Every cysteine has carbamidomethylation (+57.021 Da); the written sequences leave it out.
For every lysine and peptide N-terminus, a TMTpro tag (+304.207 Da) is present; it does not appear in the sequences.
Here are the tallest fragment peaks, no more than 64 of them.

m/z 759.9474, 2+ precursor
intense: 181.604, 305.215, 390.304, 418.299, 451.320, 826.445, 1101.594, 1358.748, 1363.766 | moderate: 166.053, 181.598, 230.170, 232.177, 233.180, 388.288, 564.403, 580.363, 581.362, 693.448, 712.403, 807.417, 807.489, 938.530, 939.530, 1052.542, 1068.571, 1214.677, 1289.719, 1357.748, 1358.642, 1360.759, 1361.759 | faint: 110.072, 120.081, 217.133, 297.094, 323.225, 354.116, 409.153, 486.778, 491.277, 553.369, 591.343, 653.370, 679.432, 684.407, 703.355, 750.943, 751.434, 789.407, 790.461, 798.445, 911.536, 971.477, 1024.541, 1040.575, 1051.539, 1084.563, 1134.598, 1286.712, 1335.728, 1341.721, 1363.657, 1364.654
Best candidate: IYMNLEK (0.99)
Calculated monoisotopic mass: 1517.8773 Da | Precursor error: +2.0 ppm | Share of listed intensity explained: 54% | Protein match: 26S proteasome non-ATPase regulatory subunit 1 (Psmd1, Q3TXS7) | Position in protein: 204-210 | Species: Mus musculus | Precursor neutral mass: 1517.880 Da | Stretches of unproven order: none
Marked peaks:
305.215  intact tag
390.304  a1
409.153  int YMN
418.299  b1
451.320  y1
553.369  a2
580.363  y2
581.362  b2
684.407  a3
693.448  y3
712.403  b3
750.943  parent-H2O 2+
751.434  parent-NH3 2+
790.461  y4-NH3
807.489  y4
826.445  b4
911.536  a5
938.530  y5
939.530  b5
1040.575  a6
1051.539  b6-NH3
1068.571  b6
1084.563  y6-NH3
1101.594  y6

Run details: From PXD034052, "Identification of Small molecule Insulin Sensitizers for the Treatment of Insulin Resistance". Species: Mus musculus. Conditions of this sample: multiplex: pooled TMTpro-16plex channels of mixed experimental conditions. Protease used: trypsin. Instrument and fragmentation method: Orbitrap Eclipse, HCD.